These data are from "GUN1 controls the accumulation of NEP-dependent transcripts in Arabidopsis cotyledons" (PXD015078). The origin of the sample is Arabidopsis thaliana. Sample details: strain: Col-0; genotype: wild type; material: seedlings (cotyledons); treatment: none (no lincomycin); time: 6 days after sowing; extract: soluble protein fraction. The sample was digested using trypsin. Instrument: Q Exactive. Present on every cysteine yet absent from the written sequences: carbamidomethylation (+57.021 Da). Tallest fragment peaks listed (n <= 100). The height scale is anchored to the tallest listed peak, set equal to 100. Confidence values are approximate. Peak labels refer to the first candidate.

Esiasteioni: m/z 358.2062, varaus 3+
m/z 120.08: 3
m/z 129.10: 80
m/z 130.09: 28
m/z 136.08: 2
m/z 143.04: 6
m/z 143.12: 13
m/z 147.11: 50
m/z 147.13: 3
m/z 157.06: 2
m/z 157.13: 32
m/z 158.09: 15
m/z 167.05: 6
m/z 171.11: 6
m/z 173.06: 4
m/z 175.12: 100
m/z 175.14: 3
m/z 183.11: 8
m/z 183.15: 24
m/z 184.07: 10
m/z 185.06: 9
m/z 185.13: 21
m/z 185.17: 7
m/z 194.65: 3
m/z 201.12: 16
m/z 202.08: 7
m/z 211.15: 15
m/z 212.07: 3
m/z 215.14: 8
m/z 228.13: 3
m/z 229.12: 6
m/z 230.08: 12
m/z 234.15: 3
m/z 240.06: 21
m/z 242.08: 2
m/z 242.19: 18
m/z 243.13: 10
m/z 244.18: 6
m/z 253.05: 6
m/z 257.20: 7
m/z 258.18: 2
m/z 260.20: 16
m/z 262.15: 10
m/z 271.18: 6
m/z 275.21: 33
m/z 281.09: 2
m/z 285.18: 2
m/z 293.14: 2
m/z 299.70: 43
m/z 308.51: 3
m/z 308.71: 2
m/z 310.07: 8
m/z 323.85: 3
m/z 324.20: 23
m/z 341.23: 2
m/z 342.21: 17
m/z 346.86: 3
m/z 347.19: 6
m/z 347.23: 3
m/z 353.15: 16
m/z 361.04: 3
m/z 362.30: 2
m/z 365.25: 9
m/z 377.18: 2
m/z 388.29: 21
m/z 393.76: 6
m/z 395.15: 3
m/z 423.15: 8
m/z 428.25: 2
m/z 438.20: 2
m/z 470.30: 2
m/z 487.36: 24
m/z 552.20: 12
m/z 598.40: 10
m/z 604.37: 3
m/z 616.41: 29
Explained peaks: y1 +K 147.11, y2 +K 275.21, y3 +I 388.29, y3++ 194.65, y4 +V 487.36, y4++ 244.18, y5 +E 616.41, y5++ 308.71, y6++ +L 365.25, y7++ +G 393.76, b2 +ND 230.08, y1-H2O 129.10, y1-NH3 130.09, y2-H2O 257.20, y2-NH3 258.18, y5-H2O 598.40, y5-H2O++ 299.70, b2-H2O 212.07, a2 202.08, internal GGL 228.13, internal EVIK 470.30
Rank 1: NDGGLEVIKK [confident, 99%]
Formula: C46H81N13O16
Precursor mass error: +4.0 ppm
Matched intensity: 41%
Cleavages seen: 8 of 9
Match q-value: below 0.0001
Protein: Glutamine synthetase cytosolic isozyme 1-3 (GLN1-3, Q9LVI8)
Location: 259-268
Observed mass: 1071.597 Da
Residues whose order the peaks leave open: N1-D2